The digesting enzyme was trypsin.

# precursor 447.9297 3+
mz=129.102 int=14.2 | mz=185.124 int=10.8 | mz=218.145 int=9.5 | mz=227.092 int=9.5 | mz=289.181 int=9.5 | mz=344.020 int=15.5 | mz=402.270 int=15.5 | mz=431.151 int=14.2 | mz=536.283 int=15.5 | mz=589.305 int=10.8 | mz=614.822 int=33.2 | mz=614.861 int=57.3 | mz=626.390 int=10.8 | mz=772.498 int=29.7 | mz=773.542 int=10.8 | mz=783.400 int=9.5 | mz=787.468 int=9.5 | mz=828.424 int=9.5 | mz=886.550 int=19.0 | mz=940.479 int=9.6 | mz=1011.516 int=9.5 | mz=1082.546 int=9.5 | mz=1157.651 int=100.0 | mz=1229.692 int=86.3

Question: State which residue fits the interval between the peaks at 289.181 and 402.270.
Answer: That is a gap of 113.089, so it matches leucine or isoleucine (L/I) (residue mass 113.084).

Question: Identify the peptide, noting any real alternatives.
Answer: IAGDVNLKELAAK
Estimated probability: 99%

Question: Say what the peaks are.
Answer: 289.181 -> y3, 402.270 -> y4, 772.498 -> y7, 886.550 -> y8, 1157.651 -> y11, 614.861 -> y12 2+, 129.102 -> y1-H2O

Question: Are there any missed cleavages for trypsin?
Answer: Cleavage did not occur after K8; the total is 1.

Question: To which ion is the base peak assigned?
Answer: m/z 1157.651: y11, the last 11 residues (GDVNLKELAAK), charge 1+.